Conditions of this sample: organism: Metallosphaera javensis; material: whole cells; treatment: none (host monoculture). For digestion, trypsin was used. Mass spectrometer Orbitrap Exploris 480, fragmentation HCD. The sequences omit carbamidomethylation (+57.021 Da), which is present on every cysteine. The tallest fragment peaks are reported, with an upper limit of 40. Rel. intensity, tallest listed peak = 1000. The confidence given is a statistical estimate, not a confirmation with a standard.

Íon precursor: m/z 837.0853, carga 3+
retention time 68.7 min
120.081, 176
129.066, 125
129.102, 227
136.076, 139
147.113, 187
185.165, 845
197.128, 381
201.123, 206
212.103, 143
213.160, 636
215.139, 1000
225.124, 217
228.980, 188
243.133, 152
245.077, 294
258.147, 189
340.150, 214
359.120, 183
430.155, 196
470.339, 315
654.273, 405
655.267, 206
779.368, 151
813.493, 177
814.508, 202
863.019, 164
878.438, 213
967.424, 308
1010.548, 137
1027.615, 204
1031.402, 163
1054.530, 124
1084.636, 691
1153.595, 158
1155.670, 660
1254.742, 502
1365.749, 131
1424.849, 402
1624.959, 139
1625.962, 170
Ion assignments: 120.081 imm F | 129.102 y1-H2O | 136.076 imm Y | 147.113 y1 | 185.165 a2 | 213.160 b2 | 258.147 LSG internal | 967.424 y8-CH4SO | 1031.402 y8 | 1365.749 b13
Top candidate: VIVFNLSGHGLLDLPNYESM[+15.9949]M[+15.9949]K
Confidence: tentative